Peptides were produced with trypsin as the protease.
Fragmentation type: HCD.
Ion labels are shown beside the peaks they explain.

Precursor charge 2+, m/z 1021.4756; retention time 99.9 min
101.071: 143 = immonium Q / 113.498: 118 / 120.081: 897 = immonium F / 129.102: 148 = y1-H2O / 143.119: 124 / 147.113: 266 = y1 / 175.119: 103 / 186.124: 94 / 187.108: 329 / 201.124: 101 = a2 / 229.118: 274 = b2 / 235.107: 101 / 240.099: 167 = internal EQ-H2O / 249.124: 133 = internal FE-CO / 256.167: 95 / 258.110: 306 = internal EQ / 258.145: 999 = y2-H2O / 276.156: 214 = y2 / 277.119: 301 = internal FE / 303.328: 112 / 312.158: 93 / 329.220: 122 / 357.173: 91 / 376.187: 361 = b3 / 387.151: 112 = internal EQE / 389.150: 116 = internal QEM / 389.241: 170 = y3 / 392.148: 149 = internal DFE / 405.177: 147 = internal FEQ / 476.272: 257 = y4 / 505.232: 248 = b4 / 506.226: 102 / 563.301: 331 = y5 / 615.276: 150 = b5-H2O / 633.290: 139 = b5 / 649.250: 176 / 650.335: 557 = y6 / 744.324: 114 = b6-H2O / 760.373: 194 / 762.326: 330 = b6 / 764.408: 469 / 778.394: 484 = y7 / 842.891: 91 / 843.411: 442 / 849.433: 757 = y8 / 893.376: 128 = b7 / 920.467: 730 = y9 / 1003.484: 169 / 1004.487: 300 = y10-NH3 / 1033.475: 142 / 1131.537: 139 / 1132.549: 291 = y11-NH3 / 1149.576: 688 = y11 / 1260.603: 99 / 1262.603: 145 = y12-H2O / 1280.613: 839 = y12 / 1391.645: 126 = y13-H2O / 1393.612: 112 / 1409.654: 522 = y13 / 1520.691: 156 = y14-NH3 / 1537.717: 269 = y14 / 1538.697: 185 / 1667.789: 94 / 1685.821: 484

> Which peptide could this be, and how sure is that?
LDFEQEMQTAAQSSSIEK, probability 0.99